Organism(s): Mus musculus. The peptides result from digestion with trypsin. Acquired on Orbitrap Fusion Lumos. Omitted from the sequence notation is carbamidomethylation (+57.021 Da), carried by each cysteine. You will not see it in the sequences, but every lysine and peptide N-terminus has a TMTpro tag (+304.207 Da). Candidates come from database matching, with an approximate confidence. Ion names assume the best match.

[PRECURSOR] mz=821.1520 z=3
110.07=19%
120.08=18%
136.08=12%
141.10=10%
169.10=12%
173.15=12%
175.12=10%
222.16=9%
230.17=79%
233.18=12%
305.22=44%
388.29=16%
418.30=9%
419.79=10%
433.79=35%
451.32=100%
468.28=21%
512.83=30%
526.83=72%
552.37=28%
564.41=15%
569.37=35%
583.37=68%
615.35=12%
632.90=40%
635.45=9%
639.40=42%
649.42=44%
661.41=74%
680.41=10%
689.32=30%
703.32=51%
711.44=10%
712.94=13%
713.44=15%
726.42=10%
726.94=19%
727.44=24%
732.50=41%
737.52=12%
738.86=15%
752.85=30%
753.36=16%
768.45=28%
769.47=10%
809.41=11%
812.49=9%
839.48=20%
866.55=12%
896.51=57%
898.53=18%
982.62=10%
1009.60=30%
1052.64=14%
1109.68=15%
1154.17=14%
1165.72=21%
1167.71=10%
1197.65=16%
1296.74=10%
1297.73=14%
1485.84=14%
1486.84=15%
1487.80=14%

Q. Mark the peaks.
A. intact tag 305.22, b2++ 433.79, y1 451.32, b3++ 526.83, y2 552.37, b4++ 583.37, b5++ 632.90, y3 639.40, b6++ 661.41, b7++ 726.94, b7++ 13C 727.44, b1 737.52, y4 768.45, y5 839.48, b2 866.55, y6 896.51, y7 1009.60, b3 1052.64, b4 1165.72, y9 1197.65, y10 1296.74

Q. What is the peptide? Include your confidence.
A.
1. KEWLVGMLGAESTK, almost certain, 99%

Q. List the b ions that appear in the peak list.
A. b1, b2, b3, b4, b5, b6 and b7.

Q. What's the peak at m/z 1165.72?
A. It is b4 at m/z 1165.72: the first 4 residues (KEWL), charge 1+.

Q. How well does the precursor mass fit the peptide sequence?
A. With a calculated m/z of 821.1483, the error comes to +4.5 ppm.